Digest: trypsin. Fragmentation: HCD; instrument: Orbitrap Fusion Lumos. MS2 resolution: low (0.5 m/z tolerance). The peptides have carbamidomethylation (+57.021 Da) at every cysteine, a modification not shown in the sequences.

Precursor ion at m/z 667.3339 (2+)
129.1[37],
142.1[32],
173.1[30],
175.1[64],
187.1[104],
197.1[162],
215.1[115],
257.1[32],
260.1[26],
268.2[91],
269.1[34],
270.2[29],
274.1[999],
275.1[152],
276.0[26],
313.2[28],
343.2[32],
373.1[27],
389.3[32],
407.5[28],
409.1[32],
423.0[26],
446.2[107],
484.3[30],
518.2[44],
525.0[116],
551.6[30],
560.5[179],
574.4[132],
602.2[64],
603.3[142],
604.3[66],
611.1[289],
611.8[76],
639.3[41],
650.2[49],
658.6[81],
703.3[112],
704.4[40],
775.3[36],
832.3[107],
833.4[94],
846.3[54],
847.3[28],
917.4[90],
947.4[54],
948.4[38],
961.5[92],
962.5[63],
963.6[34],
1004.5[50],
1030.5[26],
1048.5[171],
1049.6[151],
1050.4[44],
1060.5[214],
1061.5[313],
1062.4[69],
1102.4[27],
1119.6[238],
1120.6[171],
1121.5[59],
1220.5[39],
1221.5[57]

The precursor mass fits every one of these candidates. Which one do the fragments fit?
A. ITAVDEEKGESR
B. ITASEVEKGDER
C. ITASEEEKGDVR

Best fit: C

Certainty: 0.99
Matched peaks: 175.1 (y1); 187.1 (a2); 197.1 (b2-H2O); 215.1 (b2); 257.1 (y2-NH3); 268.2 (b3-H2O); 274.1 (y2); 373.1 (b4); 389.3 (y3); 446.2 (y4); 484.3 (b5-H2O); 525.0 (y9 2+); 560.5 (y10 2+); 574.4 (y5); 603.3 (a6); 611.1 (y11 2+); 658.6 (parent-H2O 2+); 703.3 (y6); 704.4 (y6 iso1); 832.3 (y7); 917.4 (a9); 961.5 (y8); 962.5 (y8 iso1); 1030.5 (y9-H2O); 1048.5 (y9); 1060.5 (b10); 1102.4 (y10-NH3); 1119.6 (y10); 1120.6 (y10 iso1); 1220.5 (y11)